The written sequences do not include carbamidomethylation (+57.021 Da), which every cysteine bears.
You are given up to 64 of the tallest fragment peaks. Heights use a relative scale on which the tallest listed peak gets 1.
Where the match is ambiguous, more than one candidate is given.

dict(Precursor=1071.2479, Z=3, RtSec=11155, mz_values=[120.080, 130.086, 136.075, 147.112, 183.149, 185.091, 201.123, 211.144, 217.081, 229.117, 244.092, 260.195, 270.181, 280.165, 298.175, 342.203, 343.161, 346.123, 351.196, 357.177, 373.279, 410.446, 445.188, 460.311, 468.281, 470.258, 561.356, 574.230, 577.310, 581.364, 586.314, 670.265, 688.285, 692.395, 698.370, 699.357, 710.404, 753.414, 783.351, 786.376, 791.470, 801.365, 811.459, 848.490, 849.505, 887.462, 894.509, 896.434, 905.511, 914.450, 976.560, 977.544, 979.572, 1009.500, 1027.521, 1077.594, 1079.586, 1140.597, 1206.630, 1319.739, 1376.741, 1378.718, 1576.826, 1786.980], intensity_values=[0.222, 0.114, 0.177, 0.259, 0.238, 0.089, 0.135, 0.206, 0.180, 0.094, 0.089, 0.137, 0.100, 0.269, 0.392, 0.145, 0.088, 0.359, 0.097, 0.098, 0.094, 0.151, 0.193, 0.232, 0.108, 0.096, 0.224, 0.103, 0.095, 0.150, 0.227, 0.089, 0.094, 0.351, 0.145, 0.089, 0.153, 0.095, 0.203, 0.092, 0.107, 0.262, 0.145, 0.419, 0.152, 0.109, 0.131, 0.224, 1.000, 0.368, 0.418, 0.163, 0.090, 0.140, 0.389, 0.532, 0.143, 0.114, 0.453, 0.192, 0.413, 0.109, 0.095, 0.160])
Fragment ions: 147.112 = y1, 260.195 = y2, 373.279 = y3, 460.311 = y4, 561.356 = y5, 692.395 = y6, 791.470 = y7, 848.490 = y8, 905.511 = y9, 976.560 = y10, 1077.594 = y11, 1206.630 = y12, 1319.739 = y13, 1376.741 = y14, 1786.980 = y18, 217.081 = b2, 346.123 = b3, 445.188 = b4, 688.285 = b6, 801.365 = b7, 914.450 = b8, 1027.521 = b9, 1140.597 = b10, 130.086 = y1-NH3, 670.265 = b6-H2O, 783.351 = b7-H2O, 896.434 = b8-H2O, 1009.500 = b9-H2O, 183.149 = int. PL-CO, 201.123 = int. LS, 211.144 = int. PL, 229.117 = int. EV, 244.092 = int. QD, 280.165 = int. PLS-H2O, 298.175 = int. PLS, 342.203 = int. DLL, 343.161 = int. VQD, 357.177 = int. EVQ, 468.281 = int. PLSLG, 470.258 = int. QDLL, 581.364 = int. PLSLGI
Possible peptides:
- SEEVQDLLLLDVAPLSLGIETAGGVMTSLIK	99%
PTMs: none; Formula: C142H243N33O48S; Monoisotopic mass: 3210.7309 Da; Mass error: -2.8 ppm; Source protein: Heat shock protein 70 (DPMN_076441, A0A9D3YM93); Location: 385-415

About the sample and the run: This sample is of Dreissena rostriformis bugensis origin. Recorded for this sample: material: digestive gland. Proteolysis was carried out with trypsin. The mass spectrometer was Q Exactive HF-X.